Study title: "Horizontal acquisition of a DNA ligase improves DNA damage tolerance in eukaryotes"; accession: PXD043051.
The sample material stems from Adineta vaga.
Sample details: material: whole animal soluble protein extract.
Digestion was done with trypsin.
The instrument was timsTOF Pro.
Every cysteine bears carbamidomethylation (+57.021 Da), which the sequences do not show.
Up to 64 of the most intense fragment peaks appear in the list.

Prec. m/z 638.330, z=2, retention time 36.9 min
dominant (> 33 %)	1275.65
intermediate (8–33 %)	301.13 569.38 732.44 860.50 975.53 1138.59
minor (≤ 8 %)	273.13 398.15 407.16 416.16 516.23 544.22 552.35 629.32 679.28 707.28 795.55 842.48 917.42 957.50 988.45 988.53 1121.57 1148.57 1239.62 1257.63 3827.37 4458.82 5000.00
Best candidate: HYDQYPLALR
Est. probability: 99%
Other possibilities: nothing close
Share of listed intensity explained: 91%; Neutral mass: 1274.645 Da; Order not fixed by the main ion series: P6-L7, L9-R10
Assignments: 273.13: a2 | 301.13: b2 | 398.15: b3-H2O | 407.16: int. YDQ | 416.16: b3 | 544.22: b4 | 552.35: y5-NH3 | 569.38: y5 | 629.32: precursor-H2O++ | 679.28: a5 | 707.28: b5 | 732.44: y6 | 860.50: y7 | 917.42: b7 | 975.53: y8 | 988.45: b8 | 1121.57: y9-NH3 | 1138.59: y9 | 1275.65: precursor